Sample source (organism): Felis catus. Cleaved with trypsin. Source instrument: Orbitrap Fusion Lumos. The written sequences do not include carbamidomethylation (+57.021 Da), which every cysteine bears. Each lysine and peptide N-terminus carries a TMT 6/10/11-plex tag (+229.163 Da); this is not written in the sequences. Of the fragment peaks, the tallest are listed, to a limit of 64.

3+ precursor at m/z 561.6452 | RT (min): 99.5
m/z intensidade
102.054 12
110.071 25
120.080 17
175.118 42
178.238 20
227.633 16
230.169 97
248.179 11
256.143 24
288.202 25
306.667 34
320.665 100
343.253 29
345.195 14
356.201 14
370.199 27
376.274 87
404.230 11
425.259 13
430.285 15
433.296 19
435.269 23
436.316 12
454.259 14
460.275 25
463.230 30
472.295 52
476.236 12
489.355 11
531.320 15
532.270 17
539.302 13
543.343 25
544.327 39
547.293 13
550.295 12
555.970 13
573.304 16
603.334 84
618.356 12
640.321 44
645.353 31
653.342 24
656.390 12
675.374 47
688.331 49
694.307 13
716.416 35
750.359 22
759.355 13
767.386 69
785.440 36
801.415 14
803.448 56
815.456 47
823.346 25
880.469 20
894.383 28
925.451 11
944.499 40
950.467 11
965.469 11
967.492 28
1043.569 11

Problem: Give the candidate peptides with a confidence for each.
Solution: LEMLSLNNNHLR [0.99]

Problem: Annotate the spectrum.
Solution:
ion	m/z
y1	175.118
y2	288.202
y3	425.259
y4	539.302
y5	653.342
y6	767.386
y7	880.469
y8	967.492
b1	343.253
b2	472.295
b3	603.334
b4	716.416
b5	803.448
y6-NH3	750.359
y8-NH3	950.467
b5-H2O	785.440
p-NH3^3	555.970
immonium E	102.054
immonium H	110.071
intact tag	230.169

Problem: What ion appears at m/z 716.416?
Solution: The ion observed at m/z 716.416 is b4. It represents the first 4 residues (LEML), charge 1+.